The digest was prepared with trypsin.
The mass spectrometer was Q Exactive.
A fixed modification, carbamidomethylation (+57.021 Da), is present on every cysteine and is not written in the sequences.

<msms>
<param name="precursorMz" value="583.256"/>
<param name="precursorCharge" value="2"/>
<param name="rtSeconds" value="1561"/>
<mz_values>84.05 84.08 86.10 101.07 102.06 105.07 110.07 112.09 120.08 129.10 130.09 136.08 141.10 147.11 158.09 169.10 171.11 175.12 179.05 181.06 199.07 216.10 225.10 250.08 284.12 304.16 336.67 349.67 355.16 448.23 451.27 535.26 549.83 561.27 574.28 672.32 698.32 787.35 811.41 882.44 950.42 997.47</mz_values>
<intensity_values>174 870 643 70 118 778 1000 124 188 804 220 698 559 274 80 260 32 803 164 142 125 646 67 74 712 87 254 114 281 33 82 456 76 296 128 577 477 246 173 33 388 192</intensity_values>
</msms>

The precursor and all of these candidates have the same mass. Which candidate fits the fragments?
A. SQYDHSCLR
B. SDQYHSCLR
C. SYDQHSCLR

Answer: A
The b and y ion matches total 8 for A, 5 for B and 5 for C.

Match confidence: 99%
Assigned peaks: imm. Q-NH3 (84.05) | imm. L/I (86.10) | imm. Q (101.07) | imm. H (110.07) | imm. R-NH3 (112.09) | imm. Y (136.08) | y(1)-NH3 (158.09) | y(1) (175.12) | b(2)-NH3 (199.07) | b(2) (216.10) | internal HS (225.10) | y(5)²⁺ (336.67) | y(3) (448.23) | y(4) (535.26) | y(5) (672.32) | y(6) (787.35) | y(7) (950.42)